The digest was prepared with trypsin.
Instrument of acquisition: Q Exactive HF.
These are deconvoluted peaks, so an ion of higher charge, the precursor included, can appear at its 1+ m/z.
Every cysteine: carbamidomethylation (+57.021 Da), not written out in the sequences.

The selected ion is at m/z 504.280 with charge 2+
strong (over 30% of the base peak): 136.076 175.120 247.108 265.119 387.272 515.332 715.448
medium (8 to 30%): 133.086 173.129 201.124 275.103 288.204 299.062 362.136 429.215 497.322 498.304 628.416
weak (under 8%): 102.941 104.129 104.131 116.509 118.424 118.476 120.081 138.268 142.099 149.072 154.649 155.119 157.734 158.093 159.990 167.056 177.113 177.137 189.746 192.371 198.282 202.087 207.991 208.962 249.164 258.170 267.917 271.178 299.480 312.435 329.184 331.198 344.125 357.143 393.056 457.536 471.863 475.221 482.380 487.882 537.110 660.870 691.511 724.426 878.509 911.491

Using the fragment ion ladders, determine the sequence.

Precursor (2+) at m/z 504.280: neutral mass 1006.545 Da.

Stepping through the y ions from the C-terminus, beginning from water plus a proton (19.018):
y1 175.120: +156.102 = R
y2 288.204: +113.084 = L/I
y3 387.272: +99.068 = V
y4 515.332: +128.060 = Q
y5 628.416: +113.084 = L/I
y6 715.448: +87.032 = S
y7 878.509: +163.061 = Y
From the end of the y ladder to the whole peptide (MH+): 129.04 = E

Matched peptide: EYSLQVLR. Calculated mass: 1006.545 Da. The steps do not tell L from I, so the letters chosen there are not shown by the ladders.

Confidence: high
Peak annotations: Imm-Y (136.08), y(1)-17 (158.09), internal SL-28 (173.13), y(1) (175.12), internal SL (201.12), y(4)^2 (258.17), a(2) (265.12), y(2)-17 (271.18), b(2)-18 (275.10), y(2) (288.20), internal SLQ (329.18), b(3)-18 (362.14), y(3) (387.27), b(4)-18 (475.22), y(4)-18 (497.32), y(4)-17 (498.30), y(4) (515.33), y(5) (628.42), y(6) (715.45), y(7) (878.51)